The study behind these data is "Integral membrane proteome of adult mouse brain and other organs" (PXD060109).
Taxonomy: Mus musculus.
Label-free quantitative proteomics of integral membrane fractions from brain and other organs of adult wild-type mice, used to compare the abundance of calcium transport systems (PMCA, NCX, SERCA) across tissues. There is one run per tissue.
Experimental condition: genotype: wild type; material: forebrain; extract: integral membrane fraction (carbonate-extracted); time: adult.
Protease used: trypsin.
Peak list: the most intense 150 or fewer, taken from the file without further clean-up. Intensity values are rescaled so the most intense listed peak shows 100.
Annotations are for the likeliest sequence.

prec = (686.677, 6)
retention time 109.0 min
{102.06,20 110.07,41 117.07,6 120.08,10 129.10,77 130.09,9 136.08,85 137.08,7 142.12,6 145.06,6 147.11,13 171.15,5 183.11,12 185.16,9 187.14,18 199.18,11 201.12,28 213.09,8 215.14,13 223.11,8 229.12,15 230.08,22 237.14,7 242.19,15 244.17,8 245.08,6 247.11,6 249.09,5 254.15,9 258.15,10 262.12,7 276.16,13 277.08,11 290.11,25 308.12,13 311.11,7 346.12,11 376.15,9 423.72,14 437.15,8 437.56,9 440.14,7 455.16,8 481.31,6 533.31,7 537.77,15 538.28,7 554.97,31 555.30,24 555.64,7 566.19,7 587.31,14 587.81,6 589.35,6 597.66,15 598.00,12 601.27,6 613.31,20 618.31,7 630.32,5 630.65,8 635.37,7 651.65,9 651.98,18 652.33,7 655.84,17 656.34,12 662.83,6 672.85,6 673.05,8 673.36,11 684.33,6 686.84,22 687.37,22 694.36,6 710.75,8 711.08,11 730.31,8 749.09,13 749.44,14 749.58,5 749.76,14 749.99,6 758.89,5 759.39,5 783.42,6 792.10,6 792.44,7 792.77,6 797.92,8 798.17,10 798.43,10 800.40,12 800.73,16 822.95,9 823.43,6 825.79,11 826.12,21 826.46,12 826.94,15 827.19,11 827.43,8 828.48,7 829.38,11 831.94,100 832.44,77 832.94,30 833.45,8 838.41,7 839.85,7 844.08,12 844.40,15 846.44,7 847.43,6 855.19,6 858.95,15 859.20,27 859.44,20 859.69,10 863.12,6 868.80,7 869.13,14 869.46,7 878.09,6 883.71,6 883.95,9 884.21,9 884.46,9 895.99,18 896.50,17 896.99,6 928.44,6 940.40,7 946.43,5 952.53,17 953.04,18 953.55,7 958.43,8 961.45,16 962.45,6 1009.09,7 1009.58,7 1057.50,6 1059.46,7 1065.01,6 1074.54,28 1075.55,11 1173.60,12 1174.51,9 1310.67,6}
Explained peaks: 147.11 y1, 276.16 y2, 618.31 y5, 846.44 y7, 423.72 y7^2+, 961.45 y8, 1074.54 y9, 537.77 y9^2+, 1173.60 y10, 587.31 y10^2+, 1310.67 y11, 655.84 y11^2+, 437.56 y11^3+, 783.42 y14^2+, 831.94 y15^2+, 554.97 y15^3+, 895.99 y16^2+, 597.66 y16^3+, 952.53 y17^2+, 635.37 y17^3+, 1009.09 y18^2+, 673.05 y18^3+, 710.75 y19^3+, 749.09 y20^3+, 792.10 y21^3+, 825.79 y22^3+, 868.80 y23^3+, 145.06 b2, 308.12 b3, 455.16 b4, 129.10 y1-H2O, 130.09 y1-NH3, 258.15 y2-H2O, 822.95 y15-H2O^2+, 823.43 y15-NH3^2+, 290.11 b3-H2O, 437.15 b4-H2O, 566.19 b5-H2O, 117.07 a2, 201.12 int. EV-CO, 229.12 int. EV, 237.14 int. VH, 242.19 int. LK, 245.08 int. ED, 249.09 int. M[+15.9949]E-CO, 254.15 int. PGV, 277.08 int. M[+15.9949]E, 311.11 int. YM[+15.9949], 346.12 int. TED, 376.15 int. M[+15.9949]EV, 589.35 int. PGVVHV, 102.06 immonium E, 110.07 immonium H, 136.08 immonium Y, 137.08 immonium Y M+1, 538.28 y9^2+ M+1, 555.30 y15^3+ M+1, 555.64 y15^3+ M+2, 587.81 y10^2+ M+1, 598.00 y16^3+ M+1, 656.34 y11^2+ M+1, 711.08 y19^3+ M+1, 826.12 y22^3+ M+1, 826.46 y22^3+ M+2, 832.44 y15^2+ M+1, 832.94 y15^2+ M+2, 869.13 y23^3+ M+1, 869.46 y23^3+ M+2, 896.50 y16^2+ M+1, 896.99 y16^2+ M+2, 953.04 y17^2+ M+1, 962.45 y8 M+1, 1009.58 y18^2+ M+1, 1075.55 y9 M+1
Best candidate: GSYM[+15.9949]EVEDNRSQVETEDLILKPGVVHVIDIDRGEEK (prob. 99%)
Mods: oxidation on M4 | Chemical formula: C175H284N48O64S | Calculated monoisotopic mass: 4114.0165 Da | Explained intensity: 62% | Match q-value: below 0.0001 | Source protein: Aquaporin-4 (Aqp4, P55088) | Measured neutral mass: 4114.018 Da | Order not fixed by the main ion series: G1-S2, E5-V13, G23-V25, I30-D31, R32-E34